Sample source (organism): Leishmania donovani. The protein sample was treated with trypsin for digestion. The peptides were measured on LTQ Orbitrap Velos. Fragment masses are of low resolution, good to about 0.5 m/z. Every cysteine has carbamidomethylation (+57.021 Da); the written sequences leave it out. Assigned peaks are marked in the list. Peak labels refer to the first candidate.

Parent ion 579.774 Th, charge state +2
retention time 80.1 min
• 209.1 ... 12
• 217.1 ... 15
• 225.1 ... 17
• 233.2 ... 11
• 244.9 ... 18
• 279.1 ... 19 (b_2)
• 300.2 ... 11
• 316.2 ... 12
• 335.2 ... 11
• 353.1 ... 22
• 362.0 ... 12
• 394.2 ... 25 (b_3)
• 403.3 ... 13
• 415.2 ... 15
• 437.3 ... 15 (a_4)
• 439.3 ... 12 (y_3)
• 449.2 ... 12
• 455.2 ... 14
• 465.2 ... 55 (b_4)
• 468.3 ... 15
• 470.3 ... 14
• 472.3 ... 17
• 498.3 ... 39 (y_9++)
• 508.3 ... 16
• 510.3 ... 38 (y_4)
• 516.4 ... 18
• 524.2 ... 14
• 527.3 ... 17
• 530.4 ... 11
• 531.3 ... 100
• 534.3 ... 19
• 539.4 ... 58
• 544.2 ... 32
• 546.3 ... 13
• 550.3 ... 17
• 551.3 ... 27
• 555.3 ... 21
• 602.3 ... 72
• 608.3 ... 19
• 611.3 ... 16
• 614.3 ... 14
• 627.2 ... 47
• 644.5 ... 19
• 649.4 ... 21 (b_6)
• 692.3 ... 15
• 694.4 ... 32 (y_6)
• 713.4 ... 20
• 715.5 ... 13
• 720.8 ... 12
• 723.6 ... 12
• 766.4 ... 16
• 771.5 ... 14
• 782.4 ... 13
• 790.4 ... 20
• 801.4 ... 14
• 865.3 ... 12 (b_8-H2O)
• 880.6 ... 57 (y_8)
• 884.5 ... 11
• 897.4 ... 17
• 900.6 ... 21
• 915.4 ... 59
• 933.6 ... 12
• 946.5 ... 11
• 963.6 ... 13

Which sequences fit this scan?
YDDAIAAYEK
Conf.: very strong
Could also be: none close